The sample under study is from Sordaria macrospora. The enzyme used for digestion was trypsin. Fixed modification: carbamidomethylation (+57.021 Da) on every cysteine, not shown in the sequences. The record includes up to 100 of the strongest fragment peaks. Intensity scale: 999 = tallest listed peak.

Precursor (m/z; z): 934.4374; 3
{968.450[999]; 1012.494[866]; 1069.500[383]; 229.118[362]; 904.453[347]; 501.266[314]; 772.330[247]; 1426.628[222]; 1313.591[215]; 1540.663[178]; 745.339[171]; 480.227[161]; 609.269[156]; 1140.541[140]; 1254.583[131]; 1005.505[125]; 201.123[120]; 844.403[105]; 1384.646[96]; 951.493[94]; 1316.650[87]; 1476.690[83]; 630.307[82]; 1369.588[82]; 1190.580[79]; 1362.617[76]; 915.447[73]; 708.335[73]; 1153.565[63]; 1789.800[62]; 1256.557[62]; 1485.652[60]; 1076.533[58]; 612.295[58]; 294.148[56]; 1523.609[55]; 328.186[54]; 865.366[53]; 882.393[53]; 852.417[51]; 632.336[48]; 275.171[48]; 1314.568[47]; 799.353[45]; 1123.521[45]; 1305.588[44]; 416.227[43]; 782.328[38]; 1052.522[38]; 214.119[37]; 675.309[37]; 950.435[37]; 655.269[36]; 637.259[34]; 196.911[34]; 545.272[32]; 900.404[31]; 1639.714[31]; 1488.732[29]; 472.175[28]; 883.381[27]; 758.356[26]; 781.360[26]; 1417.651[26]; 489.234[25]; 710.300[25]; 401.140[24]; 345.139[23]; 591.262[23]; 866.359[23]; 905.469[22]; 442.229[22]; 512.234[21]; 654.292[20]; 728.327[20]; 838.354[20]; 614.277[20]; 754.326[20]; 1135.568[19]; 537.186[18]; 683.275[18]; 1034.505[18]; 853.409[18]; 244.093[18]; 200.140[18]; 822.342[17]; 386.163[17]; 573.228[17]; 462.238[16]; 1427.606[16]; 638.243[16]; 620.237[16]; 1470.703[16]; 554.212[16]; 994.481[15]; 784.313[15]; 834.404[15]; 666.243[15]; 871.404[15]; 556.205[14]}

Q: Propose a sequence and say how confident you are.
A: AKFDGLGYVTTYTAGDEPAVDEPEQK
Confidence: 90%

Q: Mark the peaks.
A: 1012.494 is y9; 501.266 is y4; 1313.591 is y12; 745.339 is y6; 844.403 is y7; 1384.646 is y13; 951.493 is b9; 1316.650 is b12; 630.307 is y5; 915.447 is y8; 1789.800 is b17; 1256.557 is y11; 1485.652 is y14; 612.295 is y5-H2O; 852.417 is b8; 632.336 is b6; 275.171 is y2; 1123.521 is y10-H2O; 1052.522 is b10; 1488.732 is b14; 345.139 is internal TAGD; 512.234 is internal PAVDE; 1135.568 is b11-H2O; 244.093 is internal AGD; 200.140 is b2; 462.238 is b4; 1470.703 is b14-H2O; 994.481 is y9-H2O; 834.404 is b8-H2O
Likely also present: VEVNGDNATPVYEWM(+15.99)K/2 at m/z 934.43, with 229.118 is b2; 294.148 is y2; 328.186 is b3; 442.229 is b4; 480.227 is y3; 609.269 is y4; 614.277 is b6; 772.330 is y5; 799.353 is b8; 871.404 is y6; 900.404 is b9; 968.450 is y7; 1069.500 is y8; 1140.541 is y9; 1254.583 is y10; 1426.628 is y12; 1540.663 is y13